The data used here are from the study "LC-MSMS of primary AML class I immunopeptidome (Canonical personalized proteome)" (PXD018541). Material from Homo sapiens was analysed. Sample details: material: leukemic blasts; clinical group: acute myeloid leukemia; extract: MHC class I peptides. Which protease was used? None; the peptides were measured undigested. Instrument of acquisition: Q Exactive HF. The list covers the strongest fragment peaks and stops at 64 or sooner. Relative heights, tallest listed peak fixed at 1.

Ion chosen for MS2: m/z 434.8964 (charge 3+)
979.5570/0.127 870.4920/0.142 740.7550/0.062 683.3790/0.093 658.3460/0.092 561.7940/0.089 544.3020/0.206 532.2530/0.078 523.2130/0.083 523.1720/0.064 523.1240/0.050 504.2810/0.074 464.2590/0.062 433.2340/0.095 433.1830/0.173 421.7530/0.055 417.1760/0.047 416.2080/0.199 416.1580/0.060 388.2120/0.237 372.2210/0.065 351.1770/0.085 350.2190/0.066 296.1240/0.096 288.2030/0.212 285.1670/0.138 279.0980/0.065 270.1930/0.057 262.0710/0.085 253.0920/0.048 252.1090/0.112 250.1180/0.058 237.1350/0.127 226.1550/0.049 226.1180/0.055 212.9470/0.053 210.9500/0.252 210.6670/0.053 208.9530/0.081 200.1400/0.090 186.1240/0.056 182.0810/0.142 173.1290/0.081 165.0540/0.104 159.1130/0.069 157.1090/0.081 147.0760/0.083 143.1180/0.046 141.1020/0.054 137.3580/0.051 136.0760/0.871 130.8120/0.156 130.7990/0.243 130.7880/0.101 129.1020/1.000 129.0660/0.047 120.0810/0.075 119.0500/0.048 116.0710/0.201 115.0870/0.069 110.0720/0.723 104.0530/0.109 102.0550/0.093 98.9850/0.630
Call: RQMKNIVHNY, 0.99
Mods: none
Formula: C56H91N19O15S
Monoisotopic mass: 1301.6663 Da
Precursor mass error: +0.8 ppm
Matched intensity: 40%
Bond coverage: 8 of 9
Protein match: Epsin-1 (EPN1, Q9Y6I3)
Position in protein: 8-17
Protein's organism: Homo sapiens
Observed mass: 1301.667 Da
Residues whose order the peaks leave open: R1-Q2
Annotated peaks: y1 (182.0810), y2 (296.1240), y3 (433.1830), y4 (532.2530), b2 (285.1670), b3 (416.2080), b4 (544.3020), b5 (658.3460), b7 (870.4920), b8++ (504.2810), y2-NH3 (279.0980), y3-NH3 (416.1580), a3 (388.2120), int IVH (350.2190), int VHN (351.1770), int NIVH (464.2590), immonium M (104.0530), immonium H (110.0720), immonium Y (136.0760)